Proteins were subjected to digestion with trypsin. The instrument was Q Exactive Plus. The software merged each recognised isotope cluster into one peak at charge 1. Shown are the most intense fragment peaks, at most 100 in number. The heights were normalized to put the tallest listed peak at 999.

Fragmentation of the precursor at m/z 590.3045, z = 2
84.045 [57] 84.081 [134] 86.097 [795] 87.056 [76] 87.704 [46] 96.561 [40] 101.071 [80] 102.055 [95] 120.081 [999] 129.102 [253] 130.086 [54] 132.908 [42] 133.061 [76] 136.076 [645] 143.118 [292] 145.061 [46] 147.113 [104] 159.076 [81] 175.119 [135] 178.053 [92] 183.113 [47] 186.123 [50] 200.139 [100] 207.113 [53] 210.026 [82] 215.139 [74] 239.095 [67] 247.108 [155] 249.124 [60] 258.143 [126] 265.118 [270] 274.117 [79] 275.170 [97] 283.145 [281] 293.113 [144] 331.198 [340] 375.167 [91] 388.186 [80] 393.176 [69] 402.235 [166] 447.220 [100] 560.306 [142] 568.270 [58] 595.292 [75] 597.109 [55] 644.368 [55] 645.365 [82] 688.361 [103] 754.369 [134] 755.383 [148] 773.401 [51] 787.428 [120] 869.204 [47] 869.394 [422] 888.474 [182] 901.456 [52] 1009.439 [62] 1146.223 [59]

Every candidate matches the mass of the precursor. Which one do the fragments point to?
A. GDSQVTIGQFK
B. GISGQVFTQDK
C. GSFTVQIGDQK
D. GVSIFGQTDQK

C
A count of matched b and y ions gives 1 for A, 2 for B, 9 for C and 2 for D.

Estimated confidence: 99%
Ion assignments: y1 = 147.113; y2 = 275.170; y4 = 447.220; y5 = 560.306; y6 = 688.361; y7 = 787.428; y8 = 888.474; b2 = 145.061; b4 = 393.176; y1-H2O = 129.102; y1-NH3 = 130.086; y2-NH3 = 258.143; b3-H2O = 274.117; b4-H2O = 375.167; imm. Q-NH3 = 84.045; imm. K-NH3 = 84.081; imm. L/I = 86.097; imm. Q = 101.071; imm. F = 120.081